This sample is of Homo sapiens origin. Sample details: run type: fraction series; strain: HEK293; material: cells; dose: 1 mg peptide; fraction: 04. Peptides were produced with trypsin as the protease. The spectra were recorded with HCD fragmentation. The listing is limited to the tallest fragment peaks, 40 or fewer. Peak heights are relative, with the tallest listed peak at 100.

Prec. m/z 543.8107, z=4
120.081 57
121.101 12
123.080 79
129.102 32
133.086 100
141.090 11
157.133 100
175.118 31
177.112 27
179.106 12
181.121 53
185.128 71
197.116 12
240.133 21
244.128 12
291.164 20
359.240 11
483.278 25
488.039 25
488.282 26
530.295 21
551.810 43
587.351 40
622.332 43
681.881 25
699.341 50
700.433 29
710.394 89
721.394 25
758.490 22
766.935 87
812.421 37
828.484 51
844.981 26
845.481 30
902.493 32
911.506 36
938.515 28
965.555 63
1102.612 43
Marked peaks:
175.118 → y1 +R
359.240 → y3 +LA
488.282 → y4 +E
587.351 → y5 +V
700.433 → y6 +I
828.484 → y7 +Q
965.555 → y8 +H
483.278 → y8(2+)
1102.612 → y9 +H
551.810 → y9(2+)
681.881 → y11(2+) +FI
710.394 → y12(2+) +G
766.935 → y13(2+) +L
844.981 → y15(2+) +GV
902.493 → y16(2+) +D
185.128 → b2 +LA
157.133 → a2
120.081 → immonium F
845.481 → y15(2+)+i
Interpretation: LALADGVLGFIHHQIVELAR
Confidence: 0.99
Molecular formula: C100H162N28O26
Share of listed intensity explained: 57%
Cleavages seen: 14 of 19